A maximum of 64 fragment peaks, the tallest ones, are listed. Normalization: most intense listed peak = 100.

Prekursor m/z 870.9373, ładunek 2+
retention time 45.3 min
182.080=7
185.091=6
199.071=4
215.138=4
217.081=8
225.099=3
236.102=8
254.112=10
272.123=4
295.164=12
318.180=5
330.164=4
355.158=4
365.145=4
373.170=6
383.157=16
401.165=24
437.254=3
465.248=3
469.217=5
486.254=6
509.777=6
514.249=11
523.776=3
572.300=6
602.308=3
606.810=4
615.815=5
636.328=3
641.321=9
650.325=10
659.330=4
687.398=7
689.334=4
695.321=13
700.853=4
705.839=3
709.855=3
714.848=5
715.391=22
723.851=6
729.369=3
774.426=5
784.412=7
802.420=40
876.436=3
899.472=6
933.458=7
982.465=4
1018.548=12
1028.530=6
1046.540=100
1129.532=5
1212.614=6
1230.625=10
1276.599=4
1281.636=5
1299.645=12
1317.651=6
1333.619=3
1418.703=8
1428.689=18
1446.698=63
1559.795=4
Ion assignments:
182.080,y1
295.164,y2
695.321,y6
318.180,b3
465.248,b4
715.391,b6
802.420,b7
899.472,b8
1046.540,b9
523.776,b9(2+)
572.300,b10(2+)
1230.625,b11
615.815,b11(2+)
1317.651,b12
659.330,b12(2+)
1446.698,b13
723.851,b13(2+)
1559.795,b14
784.412,b7-H2O
1028.530,b9-H2O
1212.614,b11-H2O
606.810,b11-H2O(2+)
1299.645,b12-H2O
650.325,b12-H2O(2+)
1428.689,b13-H2O
714.848,b13-H2O(2+)
437.254,a4
687.398,a6
774.426,a7
1018.548,a9
1418.703,a13
185.091,SP internal
199.071,SE-H2O internal
217.081,SE internal
225.099,HS internal
254.112,PSS-H2O internal
272.123,PSS internal
330.164,SEI internal
401.165,PSSE internal
469.217,HSPF internal
514.249,PSSEI internal
Leading candidate: LGFFLHSPFPSSEIY (0.98)
Modifications: none
Chemical formula: C86H117N17O22
Monoisotopic mass: 1739.8559 Da
Mass error: +2.4 ppm
Intensity explained: 81%
Bond coverage: 11 of 14
Order not fixed by the main ion series: L1-F3, L5-H6

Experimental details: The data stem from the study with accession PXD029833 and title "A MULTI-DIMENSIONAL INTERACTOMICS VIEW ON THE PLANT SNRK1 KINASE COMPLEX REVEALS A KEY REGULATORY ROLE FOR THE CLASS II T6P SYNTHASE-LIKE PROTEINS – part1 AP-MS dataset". The sample was prepared from Arabidopsis thaliana. GSrhino tag affinity purification on IgG magnetic beads from total protein extracts (some with DSP cross-linking or digitonin, or TAP), on-bead or in-solution Trypsin/Lys-C digestion, label-free LC-MS/MS on LTQ Orbitrap Velos or Q Exactive. Proteolytic enzyme: trypsin.